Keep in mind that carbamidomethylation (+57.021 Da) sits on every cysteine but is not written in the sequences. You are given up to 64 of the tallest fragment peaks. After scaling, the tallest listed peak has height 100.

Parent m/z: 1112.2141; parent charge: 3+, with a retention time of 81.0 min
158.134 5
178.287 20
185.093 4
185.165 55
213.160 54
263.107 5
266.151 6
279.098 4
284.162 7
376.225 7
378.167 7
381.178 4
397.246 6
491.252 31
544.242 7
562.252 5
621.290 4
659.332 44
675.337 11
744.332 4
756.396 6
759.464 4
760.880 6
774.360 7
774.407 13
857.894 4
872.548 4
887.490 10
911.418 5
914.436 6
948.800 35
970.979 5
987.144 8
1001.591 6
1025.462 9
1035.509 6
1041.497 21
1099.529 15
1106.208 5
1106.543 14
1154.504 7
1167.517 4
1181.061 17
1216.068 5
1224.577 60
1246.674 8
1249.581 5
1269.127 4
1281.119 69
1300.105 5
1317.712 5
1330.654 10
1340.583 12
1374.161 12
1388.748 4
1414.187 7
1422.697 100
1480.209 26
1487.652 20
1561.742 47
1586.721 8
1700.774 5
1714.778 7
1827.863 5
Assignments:
185.093: int. PS
185.165: a2
213.160: b2
266.151: int. PSV-H2O
279.098: int. YD
284.162: int. PSV
376.225: b3
378.167: int. VYD
397.246: int. PSVI
491.252: b4
659.332: y6
675.337: b6
744.332: y12 2+
756.396: b7-H2O
774.360: y7
774.407: b7
857.894: y14 2+
887.490: b8
911.418: y8
914.436: y15 2+
970.979: y16 2+
987.144: y25 3+
1025.462: y9
1041.497: y26 3+
1099.529: y18 2+
1106.208: precursor-H2O 3+
1106.543: precursor-NH3 3+
1154.504: y10
1181.061: y19 2+
1216.068: y20-NH3 2+
1224.577: y20 2+
1330.654: y22 2+
1340.583: y11
1374.161: y23 2+
1414.187: b24-NH3 2+
1422.697: b24 2+
1480.209: y25 2+
1487.652: y12
1561.742: y26 2+
1586.721: y13
1714.778: y14
1827.863: y15
Call: IVYDPSVISYEQLLQVFWENHDPAQGMR
Confidence: 99%
PTMs: none
Calculated mass: 3333.6128 Da
Mass error: +2.3 ppm
Share of listed intensity explained: 77%
Cleavages seen: 21 of 27
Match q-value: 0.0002
From protein: Peptide methionine sulfoxide reductase MsrA (msrA, Q8XCG3)
Protein positions: 99-126
Observed mass: 3333.620 Da

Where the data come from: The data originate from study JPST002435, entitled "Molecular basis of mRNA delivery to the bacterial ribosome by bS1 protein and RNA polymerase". Sample source (organism): Escherichia coli. The sample: fraction: peptide SEC fraction 6. Protease: trypsin. Instrument: Orbitrap Fusion Lumos; fragmentation: HCD.